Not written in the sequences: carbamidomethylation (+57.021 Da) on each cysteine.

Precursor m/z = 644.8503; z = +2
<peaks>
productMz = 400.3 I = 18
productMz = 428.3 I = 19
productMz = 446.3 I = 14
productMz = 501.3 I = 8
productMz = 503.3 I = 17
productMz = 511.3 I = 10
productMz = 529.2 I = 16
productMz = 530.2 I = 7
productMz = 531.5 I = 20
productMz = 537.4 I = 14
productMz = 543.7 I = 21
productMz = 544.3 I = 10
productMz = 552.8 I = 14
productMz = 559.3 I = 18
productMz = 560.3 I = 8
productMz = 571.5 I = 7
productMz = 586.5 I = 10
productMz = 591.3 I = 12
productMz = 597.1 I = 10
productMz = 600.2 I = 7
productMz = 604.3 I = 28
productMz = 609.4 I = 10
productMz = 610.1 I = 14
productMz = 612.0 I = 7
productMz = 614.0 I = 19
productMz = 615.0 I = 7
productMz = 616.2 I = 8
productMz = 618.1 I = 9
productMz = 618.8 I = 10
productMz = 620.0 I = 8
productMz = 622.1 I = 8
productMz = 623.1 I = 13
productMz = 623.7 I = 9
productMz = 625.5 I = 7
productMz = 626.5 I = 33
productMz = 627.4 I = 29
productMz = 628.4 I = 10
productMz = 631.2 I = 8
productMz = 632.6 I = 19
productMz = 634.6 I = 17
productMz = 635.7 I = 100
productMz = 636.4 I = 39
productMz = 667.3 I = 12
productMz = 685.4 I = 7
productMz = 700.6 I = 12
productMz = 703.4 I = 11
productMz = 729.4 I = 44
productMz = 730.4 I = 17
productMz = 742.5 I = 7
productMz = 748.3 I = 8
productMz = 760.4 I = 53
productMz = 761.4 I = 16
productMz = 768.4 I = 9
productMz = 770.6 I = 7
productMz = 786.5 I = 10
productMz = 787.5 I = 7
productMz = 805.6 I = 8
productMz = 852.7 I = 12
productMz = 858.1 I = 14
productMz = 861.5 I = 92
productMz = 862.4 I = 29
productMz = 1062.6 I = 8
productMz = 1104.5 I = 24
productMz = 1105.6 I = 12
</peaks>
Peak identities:
m/z 446.3: y(4)
m/z 503.3: y(5) +G
m/z 604.3: y(6) +T
m/z 703.4: y(7) +V
m/z 760.4: y(8) +G
m/z 861.5: y(9) +T
m/z 1104.5: y(11) +GW
m/z 552.8: y(11)²⁺
m/z 609.4: y(12)²⁺ +L
m/z 428.3: b(4)
m/z 529.2: b(5) +T
m/z 786.5: b(8) +GVT
m/z 742.5: y(8)-H2O
m/z 511.3: b(5)-H2O
m/z 667.3: b(7)-H2O
m/z 768.4: b(8)-H2O
m/z 400.3: a(4)
m/z 501.3: a(5)
m/z 635.7: parent-H2O²⁺
m/z 530.2: b(5) isotope
m/z 761.4: y(8) isotope
m/z 862.4: y(9) isotope
m/z 1105.6: y(11) isotope
Candidates:
* ALGWTGVTGEVAK (prob. 99%)
Mods: none | Chemical formula: C58H93N15O18 | Matched intensity: 49% | Backbone bonds with an ion: 8 of 12 | Precursor neutral mass: 1287.686 Da

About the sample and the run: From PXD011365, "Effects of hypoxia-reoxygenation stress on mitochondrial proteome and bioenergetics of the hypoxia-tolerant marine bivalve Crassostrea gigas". The sample comes from Magallana gigas. Sample conditions: material: gill mitochondria; extract: phosphoprotein-enriched mitochondrial proteins. Proteins were cut into peptides with trypsin. Low-resolution MS/MS; allow 0.5 m/z on fragment masses.